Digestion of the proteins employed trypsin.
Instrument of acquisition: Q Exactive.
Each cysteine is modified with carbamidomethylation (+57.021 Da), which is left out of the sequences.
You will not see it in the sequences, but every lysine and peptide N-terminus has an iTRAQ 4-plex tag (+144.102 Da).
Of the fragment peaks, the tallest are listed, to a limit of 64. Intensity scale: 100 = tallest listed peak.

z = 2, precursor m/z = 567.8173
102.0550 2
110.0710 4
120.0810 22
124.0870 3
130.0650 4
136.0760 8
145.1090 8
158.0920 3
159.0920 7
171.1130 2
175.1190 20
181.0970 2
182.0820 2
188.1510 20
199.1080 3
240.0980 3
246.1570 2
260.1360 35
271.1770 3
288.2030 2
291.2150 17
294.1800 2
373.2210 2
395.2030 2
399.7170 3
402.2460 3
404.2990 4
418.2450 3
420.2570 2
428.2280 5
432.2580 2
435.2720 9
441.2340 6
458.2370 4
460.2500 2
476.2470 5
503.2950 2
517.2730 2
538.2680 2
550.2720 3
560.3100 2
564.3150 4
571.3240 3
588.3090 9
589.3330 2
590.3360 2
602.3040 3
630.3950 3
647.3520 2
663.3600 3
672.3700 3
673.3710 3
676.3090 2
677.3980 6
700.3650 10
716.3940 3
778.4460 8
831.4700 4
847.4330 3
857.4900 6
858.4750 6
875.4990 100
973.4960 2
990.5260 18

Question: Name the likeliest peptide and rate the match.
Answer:
#1 DPTLEFLR	confident, 99%

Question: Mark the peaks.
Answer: 102.0550 (imm E) | 120.0810 (imm F) | 145.1090 (whole tag) | 158.0920 (y_1-NH3) | 171.1130 (PT-CO internal) | 175.1190 (y_1) | 181.0970 (PT-H2O internal) | 199.1080 (PT internal) | 260.1360 (b_1) | 271.1770 (y_2-NH3) | 288.2030 (y_2) | 418.2450 (y_3-NH3) | 435.2720 (y_3) | 441.2340 (PTLE internal) | 458.2370 (b_3) | 564.3150 (y_4) | 571.3240 (b_4) | 672.3700 (a_5) | 677.3980 (y_5) | 700.3650 (b_5) | 778.4460 (y_6) | 847.4330 (b_6) | 857.4900 (y_7-H2O) | 858.4750 (y_7-NH3) | 875.4990 (y_7)

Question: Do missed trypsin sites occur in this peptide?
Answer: No, none.